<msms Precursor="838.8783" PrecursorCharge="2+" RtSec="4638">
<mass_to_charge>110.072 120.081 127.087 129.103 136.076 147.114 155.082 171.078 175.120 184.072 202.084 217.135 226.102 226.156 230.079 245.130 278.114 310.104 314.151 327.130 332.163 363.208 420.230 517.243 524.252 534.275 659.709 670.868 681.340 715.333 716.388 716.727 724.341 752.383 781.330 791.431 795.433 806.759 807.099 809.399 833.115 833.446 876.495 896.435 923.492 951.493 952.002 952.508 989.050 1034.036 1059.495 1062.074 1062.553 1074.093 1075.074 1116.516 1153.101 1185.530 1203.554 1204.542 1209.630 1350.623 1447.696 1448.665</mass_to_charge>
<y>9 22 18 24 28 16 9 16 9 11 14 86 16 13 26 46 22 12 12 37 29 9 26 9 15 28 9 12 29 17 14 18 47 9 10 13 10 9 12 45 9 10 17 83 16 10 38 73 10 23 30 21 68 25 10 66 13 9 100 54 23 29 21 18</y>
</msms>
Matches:
1. NDPFSGYSGAFNC(cam)LK (99%)
Mods: carbamidomethylation on C13
Elemental formula: C74H105N19O24S
Calculated monoisotopic mass: 1675.7301 Da
Precursor error: +7.1 ppm
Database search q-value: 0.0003
Fragment assignments: y11+ 1203.554 | internal-PF-CO 217.135 | y8+ 896.435 | y10+ 1116.516 | y13++ 724.341 | internal-PF 245.130 | y7+ 809.399 | b3+ 327.130 | y9+ 1059.495 | y12+ 1350.623 | internal-PFS 332.163 | y5+ 681.340 | y4+ 534.275 | immonium Y 136.076 | b2+ 230.079 | y3+ 420.230 | y1-H2O+ 129.103 | immonium F 120.081 | y13+ 1447.696 | y13-H2O++ 715.333 | y1+ 147.114 | a2+ 202.084 | internal-PFS-H2O 314.151 | b3-NH3+ 310.104 | b7+ 781.330 | y11-H2O+ 1185.530 | y4-NH3+ 517.243 | y6+ 752.383

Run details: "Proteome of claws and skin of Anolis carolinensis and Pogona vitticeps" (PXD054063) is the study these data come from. Species in the dataset: Anolis carolinensis and Pogona vitticeps. Experimental condition: material: back skin. Proteins were subjected to digestion with trypsin. Instrument and fragmentation method: Orbitrap Exploris 480, HCD.